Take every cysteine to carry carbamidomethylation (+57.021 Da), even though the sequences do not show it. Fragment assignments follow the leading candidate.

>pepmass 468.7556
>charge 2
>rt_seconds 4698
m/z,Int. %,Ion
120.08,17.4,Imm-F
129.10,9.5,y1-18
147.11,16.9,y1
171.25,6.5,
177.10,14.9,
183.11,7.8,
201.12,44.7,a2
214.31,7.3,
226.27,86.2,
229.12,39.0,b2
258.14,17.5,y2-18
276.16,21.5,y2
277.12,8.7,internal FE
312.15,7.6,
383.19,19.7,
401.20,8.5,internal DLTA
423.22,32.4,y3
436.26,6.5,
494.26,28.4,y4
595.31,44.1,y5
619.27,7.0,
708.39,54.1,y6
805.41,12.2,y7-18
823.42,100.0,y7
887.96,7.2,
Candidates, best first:
1. IDLTAFEK	99%
Chemical formula: C43H69N9O14
Monoisotopic mass: 935.4964 Da
Error: +0.3 ppm
Intensity explained: 73%
Cleavages seen: 7 of 7
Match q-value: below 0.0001
Source protein: Glycine--tRNA ligase (CHLRE_05g233800v5, A0A2K3DRT1)
Position in protein: 437-444
Precursor neutral mass: 935.497 Da
Order not fixed by the main ion series: none

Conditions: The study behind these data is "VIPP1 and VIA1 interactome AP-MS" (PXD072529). Species listed for the study: Synechocystis sp. PCC 6803 and Chlamydomonas reinhardtii. The sample: extract: co-immunoprecipitation eluate, in-gel trypsin digest. Digested with trypsin. Fragmentation = HCD.